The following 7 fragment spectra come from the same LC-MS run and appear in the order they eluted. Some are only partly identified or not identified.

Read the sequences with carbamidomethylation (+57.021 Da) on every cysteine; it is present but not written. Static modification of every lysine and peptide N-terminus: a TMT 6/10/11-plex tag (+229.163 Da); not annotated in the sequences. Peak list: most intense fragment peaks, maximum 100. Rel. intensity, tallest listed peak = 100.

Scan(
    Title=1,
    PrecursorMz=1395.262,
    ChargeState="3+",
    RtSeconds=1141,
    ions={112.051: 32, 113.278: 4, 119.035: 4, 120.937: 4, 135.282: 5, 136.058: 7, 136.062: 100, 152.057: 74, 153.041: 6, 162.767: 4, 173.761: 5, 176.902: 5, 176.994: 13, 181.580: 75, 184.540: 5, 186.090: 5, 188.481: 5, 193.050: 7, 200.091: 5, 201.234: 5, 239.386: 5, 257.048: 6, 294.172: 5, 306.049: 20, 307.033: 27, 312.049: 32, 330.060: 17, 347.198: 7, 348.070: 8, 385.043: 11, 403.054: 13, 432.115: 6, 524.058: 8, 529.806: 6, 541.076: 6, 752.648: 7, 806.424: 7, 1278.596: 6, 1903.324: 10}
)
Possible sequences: no reliable match

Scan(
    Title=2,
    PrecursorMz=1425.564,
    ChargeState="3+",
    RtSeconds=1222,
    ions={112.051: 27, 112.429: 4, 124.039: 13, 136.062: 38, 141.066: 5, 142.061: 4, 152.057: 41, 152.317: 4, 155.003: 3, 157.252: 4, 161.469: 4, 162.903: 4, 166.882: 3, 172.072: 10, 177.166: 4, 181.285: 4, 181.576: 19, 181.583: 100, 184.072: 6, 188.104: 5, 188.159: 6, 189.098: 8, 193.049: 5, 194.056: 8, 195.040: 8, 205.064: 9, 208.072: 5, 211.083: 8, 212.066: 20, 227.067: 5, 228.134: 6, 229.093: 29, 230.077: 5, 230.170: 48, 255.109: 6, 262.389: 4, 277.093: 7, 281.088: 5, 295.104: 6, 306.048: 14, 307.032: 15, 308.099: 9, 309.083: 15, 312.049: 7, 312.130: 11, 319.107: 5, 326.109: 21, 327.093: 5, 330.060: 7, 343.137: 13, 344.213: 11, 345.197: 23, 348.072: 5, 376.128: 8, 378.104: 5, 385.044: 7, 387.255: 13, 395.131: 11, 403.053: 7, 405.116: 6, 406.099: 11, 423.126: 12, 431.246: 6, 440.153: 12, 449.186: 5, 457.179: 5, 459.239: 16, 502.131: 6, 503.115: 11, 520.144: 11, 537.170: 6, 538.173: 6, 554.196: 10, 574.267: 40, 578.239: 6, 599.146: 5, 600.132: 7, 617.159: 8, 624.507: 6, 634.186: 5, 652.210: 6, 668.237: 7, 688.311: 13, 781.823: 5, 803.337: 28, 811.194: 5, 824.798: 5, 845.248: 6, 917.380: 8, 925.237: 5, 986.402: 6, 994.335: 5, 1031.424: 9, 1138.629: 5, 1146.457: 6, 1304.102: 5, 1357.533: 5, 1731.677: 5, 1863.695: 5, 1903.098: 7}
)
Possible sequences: unassigned

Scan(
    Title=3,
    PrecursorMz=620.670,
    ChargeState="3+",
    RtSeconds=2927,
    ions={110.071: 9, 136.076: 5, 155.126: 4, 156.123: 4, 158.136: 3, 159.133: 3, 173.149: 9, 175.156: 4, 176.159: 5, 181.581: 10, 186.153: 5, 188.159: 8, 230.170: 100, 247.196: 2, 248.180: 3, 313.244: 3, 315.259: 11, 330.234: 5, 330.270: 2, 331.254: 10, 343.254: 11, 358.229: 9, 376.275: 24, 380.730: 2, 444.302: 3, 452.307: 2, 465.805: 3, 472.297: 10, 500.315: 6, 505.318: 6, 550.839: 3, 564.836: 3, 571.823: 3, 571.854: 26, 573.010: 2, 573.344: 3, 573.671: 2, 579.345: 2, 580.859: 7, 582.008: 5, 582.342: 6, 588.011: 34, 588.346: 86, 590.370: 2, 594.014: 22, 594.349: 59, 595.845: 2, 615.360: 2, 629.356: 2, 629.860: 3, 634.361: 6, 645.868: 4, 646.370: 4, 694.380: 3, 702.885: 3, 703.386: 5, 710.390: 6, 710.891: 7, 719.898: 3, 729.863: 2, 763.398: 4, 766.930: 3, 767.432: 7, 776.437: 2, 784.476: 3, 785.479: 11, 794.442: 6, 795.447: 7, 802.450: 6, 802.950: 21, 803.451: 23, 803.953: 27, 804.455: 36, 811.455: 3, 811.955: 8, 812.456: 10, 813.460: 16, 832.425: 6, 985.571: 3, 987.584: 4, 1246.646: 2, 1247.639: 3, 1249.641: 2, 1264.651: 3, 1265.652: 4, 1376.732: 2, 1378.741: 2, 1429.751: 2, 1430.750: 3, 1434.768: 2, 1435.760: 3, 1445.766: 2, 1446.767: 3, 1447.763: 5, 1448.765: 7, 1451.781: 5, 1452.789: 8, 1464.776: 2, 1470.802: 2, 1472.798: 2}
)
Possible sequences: {"IETKS(ph)EEEK": "high, 99%"}
Formula: C69[13C]12H138N14[15N]3O29P
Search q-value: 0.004
Peak annotations:
m/z 376.28: y_1
m/z 505.32: y_2
m/z 634.36: y_3
m/z 763.40: y_4
m/z 343.25: b_1
m/z 472.30: b_2
m/z 573.34: b_3
m/z 465.81: b_4²⁺
m/z 832.43: y_5-H3PO4
m/z 645.87: y_7-H3PO4²⁺
m/z 710.39: y_8-H3PO4²⁺
m/z 500.32: b_5-H3PO4²⁺
m/z 564.84: b_6-H3PO4²⁺
m/z 629.36: b_7-H3PO4²⁺
m/z 315.26: a_1
m/z 444.30: a_2
m/z 588.01: prec-H3PO4³⁺
m/z 230.17: intact tag
m/z 629.86: b_7-H3PO4²⁺+i
m/z 646.37: y_7-H3PO4²⁺+i
m/z 710.89: y_8-H3PO4²⁺+i

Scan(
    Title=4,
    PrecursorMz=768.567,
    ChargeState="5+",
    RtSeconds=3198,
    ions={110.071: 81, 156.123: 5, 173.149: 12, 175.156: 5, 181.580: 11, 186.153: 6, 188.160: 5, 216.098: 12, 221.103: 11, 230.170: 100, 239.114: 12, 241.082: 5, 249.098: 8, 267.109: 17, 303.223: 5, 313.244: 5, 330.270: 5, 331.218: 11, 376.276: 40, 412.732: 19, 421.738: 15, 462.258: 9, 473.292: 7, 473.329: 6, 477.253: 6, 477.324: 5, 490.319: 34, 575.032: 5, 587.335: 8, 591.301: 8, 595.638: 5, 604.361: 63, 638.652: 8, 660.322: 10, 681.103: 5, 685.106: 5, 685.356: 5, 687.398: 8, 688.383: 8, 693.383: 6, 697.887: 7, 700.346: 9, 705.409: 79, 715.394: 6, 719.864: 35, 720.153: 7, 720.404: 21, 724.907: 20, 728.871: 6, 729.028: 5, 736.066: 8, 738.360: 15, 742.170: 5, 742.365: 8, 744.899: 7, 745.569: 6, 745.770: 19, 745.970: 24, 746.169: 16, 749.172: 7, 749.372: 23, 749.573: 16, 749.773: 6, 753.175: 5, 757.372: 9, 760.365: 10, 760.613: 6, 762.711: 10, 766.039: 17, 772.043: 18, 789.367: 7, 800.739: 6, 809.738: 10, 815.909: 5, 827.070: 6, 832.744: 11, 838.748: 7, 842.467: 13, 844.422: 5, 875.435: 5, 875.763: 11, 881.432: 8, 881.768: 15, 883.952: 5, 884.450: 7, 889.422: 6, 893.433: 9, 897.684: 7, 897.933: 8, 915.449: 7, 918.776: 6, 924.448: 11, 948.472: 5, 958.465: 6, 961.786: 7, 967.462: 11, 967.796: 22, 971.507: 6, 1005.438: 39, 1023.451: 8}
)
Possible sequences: none found

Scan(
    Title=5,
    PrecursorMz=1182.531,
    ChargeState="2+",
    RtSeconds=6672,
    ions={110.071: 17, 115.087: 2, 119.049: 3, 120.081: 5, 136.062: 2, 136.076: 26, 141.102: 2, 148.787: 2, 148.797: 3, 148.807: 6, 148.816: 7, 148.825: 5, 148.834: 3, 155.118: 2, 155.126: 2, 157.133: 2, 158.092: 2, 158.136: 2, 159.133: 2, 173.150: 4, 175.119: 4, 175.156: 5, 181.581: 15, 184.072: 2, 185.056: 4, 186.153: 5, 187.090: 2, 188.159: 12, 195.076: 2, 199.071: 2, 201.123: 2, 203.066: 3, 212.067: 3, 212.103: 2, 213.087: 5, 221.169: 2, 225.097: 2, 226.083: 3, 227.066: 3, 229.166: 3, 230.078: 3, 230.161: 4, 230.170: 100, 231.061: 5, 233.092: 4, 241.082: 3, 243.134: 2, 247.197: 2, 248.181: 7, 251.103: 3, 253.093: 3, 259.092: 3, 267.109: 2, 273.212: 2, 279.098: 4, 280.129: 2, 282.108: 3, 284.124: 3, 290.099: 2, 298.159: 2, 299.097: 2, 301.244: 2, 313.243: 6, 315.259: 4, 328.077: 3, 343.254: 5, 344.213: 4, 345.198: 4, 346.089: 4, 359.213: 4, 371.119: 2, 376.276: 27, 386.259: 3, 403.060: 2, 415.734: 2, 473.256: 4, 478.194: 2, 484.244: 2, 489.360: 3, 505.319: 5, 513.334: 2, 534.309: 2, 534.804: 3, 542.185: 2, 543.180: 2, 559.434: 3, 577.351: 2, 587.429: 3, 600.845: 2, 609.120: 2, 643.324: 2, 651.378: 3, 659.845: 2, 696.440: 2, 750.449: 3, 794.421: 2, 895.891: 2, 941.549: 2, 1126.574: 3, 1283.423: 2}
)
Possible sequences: unidentified

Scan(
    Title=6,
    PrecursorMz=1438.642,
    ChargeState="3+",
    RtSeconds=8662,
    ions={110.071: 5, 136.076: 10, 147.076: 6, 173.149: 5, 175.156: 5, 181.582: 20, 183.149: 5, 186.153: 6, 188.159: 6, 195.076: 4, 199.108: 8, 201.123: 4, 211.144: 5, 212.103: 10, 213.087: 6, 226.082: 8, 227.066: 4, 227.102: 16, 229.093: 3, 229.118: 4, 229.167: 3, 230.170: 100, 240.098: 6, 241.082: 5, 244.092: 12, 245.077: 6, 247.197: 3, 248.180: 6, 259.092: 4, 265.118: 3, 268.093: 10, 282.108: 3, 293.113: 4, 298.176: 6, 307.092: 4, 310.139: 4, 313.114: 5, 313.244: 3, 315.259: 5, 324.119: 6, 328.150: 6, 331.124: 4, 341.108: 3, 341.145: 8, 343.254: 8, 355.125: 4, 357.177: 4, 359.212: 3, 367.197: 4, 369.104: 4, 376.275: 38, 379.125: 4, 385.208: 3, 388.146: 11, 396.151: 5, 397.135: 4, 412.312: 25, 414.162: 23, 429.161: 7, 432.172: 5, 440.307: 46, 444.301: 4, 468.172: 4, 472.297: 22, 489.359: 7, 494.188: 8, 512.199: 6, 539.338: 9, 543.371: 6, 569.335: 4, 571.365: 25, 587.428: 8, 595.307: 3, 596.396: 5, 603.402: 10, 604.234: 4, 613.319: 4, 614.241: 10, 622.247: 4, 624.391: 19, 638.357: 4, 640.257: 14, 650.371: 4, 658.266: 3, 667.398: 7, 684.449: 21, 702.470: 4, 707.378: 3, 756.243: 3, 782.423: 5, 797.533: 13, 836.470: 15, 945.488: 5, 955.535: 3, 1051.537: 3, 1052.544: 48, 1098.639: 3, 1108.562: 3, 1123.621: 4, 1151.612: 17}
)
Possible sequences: unknown

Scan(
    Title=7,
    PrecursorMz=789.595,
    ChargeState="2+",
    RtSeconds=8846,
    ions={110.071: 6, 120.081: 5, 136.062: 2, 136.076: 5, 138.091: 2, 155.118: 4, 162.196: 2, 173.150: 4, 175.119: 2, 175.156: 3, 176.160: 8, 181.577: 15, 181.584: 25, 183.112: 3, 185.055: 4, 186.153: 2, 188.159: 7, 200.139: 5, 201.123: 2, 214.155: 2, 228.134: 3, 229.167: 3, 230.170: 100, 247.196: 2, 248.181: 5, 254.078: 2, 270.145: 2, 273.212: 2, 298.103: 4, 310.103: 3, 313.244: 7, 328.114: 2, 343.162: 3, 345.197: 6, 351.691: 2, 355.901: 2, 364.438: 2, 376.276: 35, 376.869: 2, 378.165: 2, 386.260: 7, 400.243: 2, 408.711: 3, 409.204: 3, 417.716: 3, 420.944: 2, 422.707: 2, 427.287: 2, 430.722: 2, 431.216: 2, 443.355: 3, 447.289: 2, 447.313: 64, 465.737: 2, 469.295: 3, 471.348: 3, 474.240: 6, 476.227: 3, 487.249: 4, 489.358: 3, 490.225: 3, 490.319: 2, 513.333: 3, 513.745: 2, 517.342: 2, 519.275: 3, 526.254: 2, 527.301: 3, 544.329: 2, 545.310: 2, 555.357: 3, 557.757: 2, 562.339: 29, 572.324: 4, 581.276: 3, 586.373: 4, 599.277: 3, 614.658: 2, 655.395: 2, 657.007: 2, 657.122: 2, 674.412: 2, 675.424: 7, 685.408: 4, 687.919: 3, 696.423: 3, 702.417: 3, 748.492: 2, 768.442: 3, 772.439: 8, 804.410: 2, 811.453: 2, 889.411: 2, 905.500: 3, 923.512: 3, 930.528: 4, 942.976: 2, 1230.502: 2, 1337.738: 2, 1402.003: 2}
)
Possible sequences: unidentified

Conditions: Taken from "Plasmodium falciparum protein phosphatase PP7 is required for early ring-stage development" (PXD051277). The sample analysed here came from Plasmodium falciparum 3D7. The study examines the role of the calcium-dependent phosphatase PP7 in asexual blood-stage Plasmodium falciparum using a rapamycin-inducible DiCre gene disruption line. Schizonts from vehicle (DMSO) and rapamycin-treated PP7-HA:loxP parasites (five replicates each) were pooled into one TMT10plex set for phosphoproteomics, so each run mixes both conditions. The sample: strain: 3D7 DiCre PP7-HA:loxP; material: schizonts (saponin-lysed parasite pellet); medium: RPMI 1640 with Albumax II in human erythrocytes; extract: SMOAC phosphopeptide enrichment, basic reversed-phase fractionation; tmt channels: vehicle (DMSO) vs rapamycin-induced PP7 disruption, 5 each; fraction: fraction 4. Digestion enzyme: trypsin. The instrument in this experiment was Orbitrap Eclipse; ions were fragmented by HCD.